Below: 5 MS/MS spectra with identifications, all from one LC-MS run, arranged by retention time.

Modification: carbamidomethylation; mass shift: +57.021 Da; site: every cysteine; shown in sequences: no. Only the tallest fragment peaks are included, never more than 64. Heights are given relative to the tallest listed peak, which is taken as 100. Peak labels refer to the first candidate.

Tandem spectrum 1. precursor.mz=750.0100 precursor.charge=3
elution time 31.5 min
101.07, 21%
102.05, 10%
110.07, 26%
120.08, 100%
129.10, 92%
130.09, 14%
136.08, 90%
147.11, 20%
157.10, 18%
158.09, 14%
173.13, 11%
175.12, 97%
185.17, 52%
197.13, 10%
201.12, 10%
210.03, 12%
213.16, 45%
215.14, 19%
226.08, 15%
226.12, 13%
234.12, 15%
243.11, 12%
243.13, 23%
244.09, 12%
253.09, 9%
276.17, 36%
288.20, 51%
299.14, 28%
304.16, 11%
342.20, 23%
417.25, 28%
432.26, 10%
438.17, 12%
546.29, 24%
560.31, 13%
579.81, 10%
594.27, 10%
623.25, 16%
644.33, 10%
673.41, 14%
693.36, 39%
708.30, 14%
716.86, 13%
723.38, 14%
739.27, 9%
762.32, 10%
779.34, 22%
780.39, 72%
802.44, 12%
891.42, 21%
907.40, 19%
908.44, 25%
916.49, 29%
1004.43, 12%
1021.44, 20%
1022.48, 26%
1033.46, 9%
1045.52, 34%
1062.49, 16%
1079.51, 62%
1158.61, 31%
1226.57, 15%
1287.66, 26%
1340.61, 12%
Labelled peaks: 101.07 [Q immonium]; 102.05 [E immonium]; 110.07 [H immonium]; 120.08 [F immonium]; 129.10 [a2]; 157.10 [b2]; 158.09 [y1-NH3]; 175.12 [y1]; 215.14 [int(EL-CO)]; 243.11 [int(QN)]; 243.13 [int(EL)]; 253.09 [int(HD)]; 288.20 [y2]; 417.25 [y3]; 438.17 [int(GQHD)]; 546.29 [y4]; 594.27 [b6]; 693.36 [y5]; 708.30 [b7]; 762.32 [b8-NH3]; 779.34 [b8]; 780.39 [y6]; 891.42 [y7-NH3]; 907.40 [b9]; 908.44 [y7]; 1004.43 [b10-NH3]; 1021.44 [b10]; 1022.48 [y8]; 1062.49 [y9-NH3]; 1079.51 [y9]; 1226.57 [y10]; 1340.61 [y11]
Potential peptides:
1. GVGQHDNAQNFGNQSFEELR isolated at M+1 | 90%
Matched intensity: 59% | Protein: Calpain-11 (CAPN11, Q9UMQ6) | Protein positions: 51-70
Probable co-eluting peptide: VLELENELQKER/2 at m/z 750.41, with 213.16 [b2]; 304.16 [y2]; 342.20 [b3]; 432.26 [y3]; 560.31 [y4]; 802.44 [y6]; 916.49 [y7]; 1045.52 [y8]; 1158.61 [y9]; 1287.66 [y10]

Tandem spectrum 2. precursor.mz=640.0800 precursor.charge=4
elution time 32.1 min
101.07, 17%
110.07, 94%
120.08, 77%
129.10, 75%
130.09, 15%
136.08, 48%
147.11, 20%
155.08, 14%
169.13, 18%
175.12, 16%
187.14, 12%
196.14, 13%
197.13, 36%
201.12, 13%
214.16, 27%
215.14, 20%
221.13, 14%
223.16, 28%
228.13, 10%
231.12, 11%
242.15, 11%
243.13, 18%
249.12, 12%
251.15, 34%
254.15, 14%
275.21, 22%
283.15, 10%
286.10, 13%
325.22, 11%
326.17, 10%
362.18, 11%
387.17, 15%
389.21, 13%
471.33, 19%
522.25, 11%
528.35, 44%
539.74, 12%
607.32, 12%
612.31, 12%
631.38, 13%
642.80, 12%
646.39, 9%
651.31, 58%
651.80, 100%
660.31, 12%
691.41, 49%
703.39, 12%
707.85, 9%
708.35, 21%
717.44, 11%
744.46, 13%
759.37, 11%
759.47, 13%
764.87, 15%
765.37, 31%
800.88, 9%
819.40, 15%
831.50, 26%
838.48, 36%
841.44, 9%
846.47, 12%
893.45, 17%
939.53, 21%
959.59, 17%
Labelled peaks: 101.07 [a1]; 110.07 [H immonium]; 120.08 [F immonium]; 129.10 [y1-H2O]; 130.09 [y1-NH3]; 136.08 [Y immonium]; 147.11 [y1]; 155.08 [int(GP)]; 169.13 [int(PV-CO)]; 187.14 [int(LT-CO)]; 197.13 [int(PV)]; 214.16 [a2]; 215.14 [int(LT)]; 221.13 [int(TF-CO)]; 228.13 [int(LN)]; 242.15 [b2]; 249.12 [int(TF)]; 254.15 [int(GPV)]; 275.21 [y2]; 325.22 [int(PVK)]; 326.17 [b3-NH3]; 471.33 [y4]; 528.35 [y5]; 651.31 [b12-H2O 2+]; 651.80 [b12-NH3 2+]; 660.31 [b12 2+]; 691.41 [y6]; 703.39 [b6-H2O]; 707.85 [b13-H2O 2+]; 708.35 [b13-H2O 2+ isotope]; 764.87 [b14-H2O 2+]; 765.37 [b14-NH3 2+]; 800.88 [b15-NH3 2+]; 838.48 [y7]; 841.44 [b7-NH3]; 939.53 [y8]
Potential peptides:
1. QLTLQHHMGSADLNATFYGPVKK isolated at M+1 | 85%
2. QLTLQHHMGSADLN[Deamidated]ATFYGPVKK | 5%
Matched intensity: 71% | Protein: Cullin-3 (CUL3, Q13618) | Protein positions: 547-569

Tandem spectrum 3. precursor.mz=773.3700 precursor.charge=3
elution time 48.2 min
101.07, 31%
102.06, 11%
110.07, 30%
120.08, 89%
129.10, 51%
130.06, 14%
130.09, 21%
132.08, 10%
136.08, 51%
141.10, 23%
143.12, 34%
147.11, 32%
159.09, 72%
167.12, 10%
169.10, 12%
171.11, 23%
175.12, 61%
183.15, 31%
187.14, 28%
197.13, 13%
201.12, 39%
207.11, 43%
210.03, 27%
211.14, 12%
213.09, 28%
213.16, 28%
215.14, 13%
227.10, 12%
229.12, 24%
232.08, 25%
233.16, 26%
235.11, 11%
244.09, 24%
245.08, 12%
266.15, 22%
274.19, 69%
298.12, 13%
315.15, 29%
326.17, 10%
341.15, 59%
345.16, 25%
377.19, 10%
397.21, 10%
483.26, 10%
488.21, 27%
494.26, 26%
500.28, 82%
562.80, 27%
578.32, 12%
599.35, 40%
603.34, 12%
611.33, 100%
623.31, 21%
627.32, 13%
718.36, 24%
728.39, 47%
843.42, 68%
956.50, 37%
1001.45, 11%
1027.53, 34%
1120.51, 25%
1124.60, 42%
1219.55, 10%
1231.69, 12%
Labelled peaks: 101.07 [Q immonium]; 102.06 [E immonium]; 120.08 [F immonium]; 141.10 [int(PA-CO)]; 169.10 [int(PA)]; 175.12 [y1]; 197.13 [int(VP)]; 201.12 [int(LD-CO)]; 207.11 [a2]; 213.09 [int(PD)]; 227.10 [int(EP)]; 229.12 [int(LD)]; 235.11 [b2]; 244.09 [int(DQ)]; 245.08 [int(DE)]; 266.15 [int(PPA)]; 274.19 [y2]; 326.17 [int(EVP)]; 341.15 [int(PDQ)]; 397.21 [int(PALD)]; 483.26 [y4-NH3]; 488.21 [int(FPDQ)]; 494.26 [int(PPALD)]; 500.28 [y4]; 562.80 [y10 2+]; 599.35 [y5]; 611.33 [y11 2+]; 728.39 [y6]; 843.42 [y7]; 956.50 [y8]; 1027.53 [y9]; 1124.60 [y10]
Potential peptides:
1. SFPDQFSTGEPPALDEVPEVR isolated at M+1 | 85%
2. something unlisted | 15%
Matched intensity: 60% | Protein: Carboxypeptidase D (CPD, O75976) | Protein positions: 219-239

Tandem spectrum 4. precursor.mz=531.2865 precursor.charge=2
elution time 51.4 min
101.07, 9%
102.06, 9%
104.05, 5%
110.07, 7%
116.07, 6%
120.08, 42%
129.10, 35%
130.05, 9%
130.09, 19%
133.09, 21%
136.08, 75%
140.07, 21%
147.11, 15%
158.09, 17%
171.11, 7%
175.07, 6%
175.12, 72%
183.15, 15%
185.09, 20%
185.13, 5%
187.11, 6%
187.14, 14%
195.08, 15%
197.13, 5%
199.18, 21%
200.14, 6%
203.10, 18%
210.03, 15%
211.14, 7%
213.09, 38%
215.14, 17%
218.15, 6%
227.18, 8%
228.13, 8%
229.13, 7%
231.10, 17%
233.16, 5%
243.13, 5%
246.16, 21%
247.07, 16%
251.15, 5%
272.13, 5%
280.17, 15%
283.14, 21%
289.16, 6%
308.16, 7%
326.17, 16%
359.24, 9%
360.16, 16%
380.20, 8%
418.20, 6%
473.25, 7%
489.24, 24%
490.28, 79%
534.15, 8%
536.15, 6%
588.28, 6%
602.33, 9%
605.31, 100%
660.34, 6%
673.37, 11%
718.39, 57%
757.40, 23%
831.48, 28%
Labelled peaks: 102.06 [a1]; 104.05 [M immonium]; 158.09 [y1-NH3]; 175.12 [y1]; 185.13 [int(IA)]; 187.14 [int(TL-CO)]; 197.13 [int(TL-H2O)]; 199.18 [int(LL-CO)]; 203.10 [a2]; 213.09 [b2-H2O]; 215.14 [int(TL)]; 227.18 [int(LL)]; 229.13 [y2-NH3]; 231.10 [b2]; 246.16 [y2]; 247.07 [int(DM)]; 326.17 [b3-H2O]; 359.24 [y3]; 360.16 [int(LDM)]; 490.28 [y4]; 588.28 [y5-NH3]; 605.31 [y5]; 718.39 [y6]; 831.48 [y7]
Potential peptides:
1. Q[Deamidated]TLLDMIAR | 99%
Matched intensity: 52% | Protein: Cullin-3 (CUL3, Q13618) | Protein positions: 163-171

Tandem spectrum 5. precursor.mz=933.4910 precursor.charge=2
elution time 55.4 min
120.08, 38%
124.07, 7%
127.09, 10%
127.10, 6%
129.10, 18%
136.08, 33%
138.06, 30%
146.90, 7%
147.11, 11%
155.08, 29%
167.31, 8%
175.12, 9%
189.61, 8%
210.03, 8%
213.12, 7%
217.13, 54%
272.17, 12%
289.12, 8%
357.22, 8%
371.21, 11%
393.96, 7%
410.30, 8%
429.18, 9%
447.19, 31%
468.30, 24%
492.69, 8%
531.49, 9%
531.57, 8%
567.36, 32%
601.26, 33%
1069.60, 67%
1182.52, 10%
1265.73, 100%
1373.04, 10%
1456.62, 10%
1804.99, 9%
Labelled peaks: 120.08 [F immonium]; 127.09 [a2]; 136.08 [Y immonium]; 155.08 [b2]; 175.12 [y1]; 272.17 [y2]; 447.19 [int(PFSD)]; 468.30 [y4]; 567.36 [y5]; 601.26 [b6]; 1069.60 [y9]; 1265.73 [y11]
Potential peptides:
1. PGPFSDPVPYLEVPVPR | 90%
Matched intensity: 60% | Protein: Alpha-L-iduronidase (IDUA, P35475) | Protein positions: 629-645

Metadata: Sample source (organism): Homo sapiens. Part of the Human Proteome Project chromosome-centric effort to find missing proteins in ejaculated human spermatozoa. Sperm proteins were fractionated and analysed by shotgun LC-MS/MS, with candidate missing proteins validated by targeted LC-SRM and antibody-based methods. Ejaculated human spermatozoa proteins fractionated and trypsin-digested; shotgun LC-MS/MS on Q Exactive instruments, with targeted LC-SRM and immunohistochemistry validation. Sample details: material: ejaculated spermatozoa. Proteins were proteolysed with trypsin. The technique used to fragment the peptides was HCD.